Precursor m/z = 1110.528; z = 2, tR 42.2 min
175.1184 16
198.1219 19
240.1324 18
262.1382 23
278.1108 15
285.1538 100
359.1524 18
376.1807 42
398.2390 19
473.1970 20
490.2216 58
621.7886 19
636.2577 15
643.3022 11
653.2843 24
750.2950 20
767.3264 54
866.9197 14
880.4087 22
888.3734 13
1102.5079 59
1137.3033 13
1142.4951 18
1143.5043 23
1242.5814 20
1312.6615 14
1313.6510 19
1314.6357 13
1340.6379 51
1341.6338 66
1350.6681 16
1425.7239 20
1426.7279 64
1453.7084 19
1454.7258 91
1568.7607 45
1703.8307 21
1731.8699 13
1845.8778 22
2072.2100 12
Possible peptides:
1. (+57.02)-LNLEDNDRDVVINYNNDK, 70%
2. other, 30%
Observed mass: 2219.041 Da
Annotation:
y2	262.1382
internal NY	278.1108
b2	285.1538
y3-NH3	359.1524
y3	376.1807
b3	398.2390
y4-NH3	473.1970
y4	490.2216
y5-NH3	636.2577
y5	653.2843
y6-NH3	750.2950
y6	767.3264
y7	880.4087
b9	1142.4951
b9 iso1	1143.5043
b11	1340.6379
b11 iso1	1341.6338
a12	1425.7239
b12	1453.7084

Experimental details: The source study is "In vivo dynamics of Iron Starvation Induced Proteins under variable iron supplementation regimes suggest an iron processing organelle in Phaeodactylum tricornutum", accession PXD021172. Organism: Phaeodactylum tricornutum. Recorded for this sample: material: cells. Protein cleavage by trypsin. The experiment used Q Exactive Plus as its mass spectrometer.